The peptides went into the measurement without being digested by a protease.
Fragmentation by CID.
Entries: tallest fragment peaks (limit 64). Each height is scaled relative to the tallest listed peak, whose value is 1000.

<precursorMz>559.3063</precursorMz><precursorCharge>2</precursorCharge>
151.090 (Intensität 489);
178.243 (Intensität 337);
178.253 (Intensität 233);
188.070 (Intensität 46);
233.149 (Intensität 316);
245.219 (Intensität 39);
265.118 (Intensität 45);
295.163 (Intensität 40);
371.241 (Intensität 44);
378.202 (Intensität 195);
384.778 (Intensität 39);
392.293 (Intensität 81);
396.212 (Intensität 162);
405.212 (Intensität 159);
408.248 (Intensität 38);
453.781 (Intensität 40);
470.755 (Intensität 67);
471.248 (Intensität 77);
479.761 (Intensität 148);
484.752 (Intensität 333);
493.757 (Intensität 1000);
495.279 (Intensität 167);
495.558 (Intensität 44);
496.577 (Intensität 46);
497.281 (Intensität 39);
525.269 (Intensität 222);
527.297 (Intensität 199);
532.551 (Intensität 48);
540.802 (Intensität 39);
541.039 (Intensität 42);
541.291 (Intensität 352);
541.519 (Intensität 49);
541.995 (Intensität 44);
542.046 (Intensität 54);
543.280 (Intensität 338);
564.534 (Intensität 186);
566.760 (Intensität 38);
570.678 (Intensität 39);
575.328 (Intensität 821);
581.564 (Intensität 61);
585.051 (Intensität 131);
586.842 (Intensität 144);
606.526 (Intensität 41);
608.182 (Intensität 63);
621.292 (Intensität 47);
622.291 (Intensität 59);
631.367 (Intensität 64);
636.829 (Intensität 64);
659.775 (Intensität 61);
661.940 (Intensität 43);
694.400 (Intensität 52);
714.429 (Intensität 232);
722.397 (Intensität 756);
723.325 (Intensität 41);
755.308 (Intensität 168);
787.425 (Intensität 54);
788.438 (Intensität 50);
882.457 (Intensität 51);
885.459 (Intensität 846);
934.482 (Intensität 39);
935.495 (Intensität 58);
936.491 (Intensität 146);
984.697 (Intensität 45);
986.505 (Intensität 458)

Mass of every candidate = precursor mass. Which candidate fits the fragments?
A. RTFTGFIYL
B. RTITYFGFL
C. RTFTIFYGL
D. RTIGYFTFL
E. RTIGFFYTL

Answer: E, RTIGFFYTL. The counts of b and y ions that match are 4 for A, 3 for B, 2 for C, 4 for D and 9 for E.

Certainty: confident
Labelled peaks:
- y2, 233.149
- internal YT, 265.118
- b3, 371.241
- y3-18, 378.202
- y3, 396.212
- b8-18(2+), 484.752
- b8(2+), 493.757
- y4-18, 525.269
- y4, 543.280
- b5, 575.328
- a6, 694.400
- b6, 722.397
- b7, 885.459
- b8, 986.505